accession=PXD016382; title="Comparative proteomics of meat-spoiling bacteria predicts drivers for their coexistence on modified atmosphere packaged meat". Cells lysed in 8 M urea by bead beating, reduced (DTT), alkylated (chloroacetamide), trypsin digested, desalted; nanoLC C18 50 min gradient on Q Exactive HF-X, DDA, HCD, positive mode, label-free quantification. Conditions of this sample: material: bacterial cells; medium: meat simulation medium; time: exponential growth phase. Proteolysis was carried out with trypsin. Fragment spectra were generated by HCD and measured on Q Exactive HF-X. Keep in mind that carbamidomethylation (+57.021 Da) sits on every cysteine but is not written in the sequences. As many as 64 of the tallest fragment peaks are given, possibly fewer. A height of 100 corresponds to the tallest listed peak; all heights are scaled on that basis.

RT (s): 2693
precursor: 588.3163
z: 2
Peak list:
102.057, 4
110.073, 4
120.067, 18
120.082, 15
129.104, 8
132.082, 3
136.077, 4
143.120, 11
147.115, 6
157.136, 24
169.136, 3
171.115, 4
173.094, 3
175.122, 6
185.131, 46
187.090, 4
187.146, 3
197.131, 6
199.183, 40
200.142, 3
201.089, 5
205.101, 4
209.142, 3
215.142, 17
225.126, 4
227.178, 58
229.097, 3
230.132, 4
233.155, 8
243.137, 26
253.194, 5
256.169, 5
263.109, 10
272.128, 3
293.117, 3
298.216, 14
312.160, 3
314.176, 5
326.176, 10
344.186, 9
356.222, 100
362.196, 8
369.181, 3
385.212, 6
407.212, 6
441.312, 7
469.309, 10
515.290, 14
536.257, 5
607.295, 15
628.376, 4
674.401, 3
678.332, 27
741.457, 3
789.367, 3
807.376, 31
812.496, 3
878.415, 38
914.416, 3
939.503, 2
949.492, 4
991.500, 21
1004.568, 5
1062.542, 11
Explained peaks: 175.122: y1 +R, 407.212: y3 +TM, 536.257: y4 +E, 607.295: y5 +A, 678.332: y6 +A, 807.376: y7 +E, 878.415: y8 +A, 991.500: y9 +L, 1062.542: y10 +A, 185.131: b2 +IA, 298.216: b3 +L, 789.367: y7-H2O, 157.136: a2, 256.169: internal-ALA, 272.128: internal-AEA, 314.176: internal-LAE, 385.212: internal-ALAE, 102.057: Imm-E
Top candidate: IALAEAAETMR [99%]
Modifications: none
Molecular formula: C49H86N14O17S
Theoretical neutral mass: 1174.6016 Da
Error: +14.0 ppm
Matched intensity: 36%
Bond coverage: 9 of 10
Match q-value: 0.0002
Measured neutral mass: 1174.618 Da
Stretches of unproven order: T9-M10